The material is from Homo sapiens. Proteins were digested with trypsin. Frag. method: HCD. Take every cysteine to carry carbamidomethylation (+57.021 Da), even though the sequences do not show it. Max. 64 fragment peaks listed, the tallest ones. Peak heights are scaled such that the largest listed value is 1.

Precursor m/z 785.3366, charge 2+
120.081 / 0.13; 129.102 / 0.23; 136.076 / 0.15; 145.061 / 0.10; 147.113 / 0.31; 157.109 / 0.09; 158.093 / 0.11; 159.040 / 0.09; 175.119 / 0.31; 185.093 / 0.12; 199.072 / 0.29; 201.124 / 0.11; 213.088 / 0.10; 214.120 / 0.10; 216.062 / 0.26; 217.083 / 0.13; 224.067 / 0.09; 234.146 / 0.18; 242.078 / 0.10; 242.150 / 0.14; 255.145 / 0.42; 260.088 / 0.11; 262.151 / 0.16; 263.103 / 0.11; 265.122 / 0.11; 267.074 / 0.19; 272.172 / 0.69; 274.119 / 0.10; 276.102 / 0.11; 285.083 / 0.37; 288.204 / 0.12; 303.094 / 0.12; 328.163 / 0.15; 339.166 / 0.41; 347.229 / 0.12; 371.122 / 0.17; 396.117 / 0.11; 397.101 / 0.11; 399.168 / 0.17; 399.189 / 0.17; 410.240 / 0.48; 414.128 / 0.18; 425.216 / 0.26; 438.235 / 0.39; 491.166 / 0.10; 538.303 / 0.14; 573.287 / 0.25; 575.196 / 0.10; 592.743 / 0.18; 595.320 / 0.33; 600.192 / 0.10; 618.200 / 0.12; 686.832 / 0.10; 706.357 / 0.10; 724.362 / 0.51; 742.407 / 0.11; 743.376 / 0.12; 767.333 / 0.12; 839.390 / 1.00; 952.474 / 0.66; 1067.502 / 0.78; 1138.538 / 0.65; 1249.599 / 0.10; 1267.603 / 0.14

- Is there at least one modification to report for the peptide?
  The answer is yes: carbamylation on the N-terminus and deamidation on N1.

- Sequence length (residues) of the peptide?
  It contains 14 residues.

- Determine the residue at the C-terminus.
  Arginine (R).

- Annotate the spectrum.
  136.076  immonium Y
145.061  internal GS
157.109  y1-H2O
158.093  y1-NH3
159.040  b1
175.119  y1
199.072  internal SE-H2O
216.062  b2
217.083  internal SE
262.151  y2
285.083  b3-H2O
303.094  b3
414.128  b4-H2O
425.216  y3
538.303  y4
595.320  y5
600.192  b6-H2O
618.200  b6
706.357  y6-H2O
724.362  y6
839.390  y7
952.474  y8
1067.502  y9
1138.538  y10

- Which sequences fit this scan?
  (+43.01)-N(+0.98)GSEADIDEGLYSR [firm]

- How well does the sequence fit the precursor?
  Calculated m/z: 785.3368; error: -0.3 ppm.

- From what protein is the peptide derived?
  Ubiquitin-like modifier-activating enzyme 1 (UBA1, P22314), residues 44 to 57.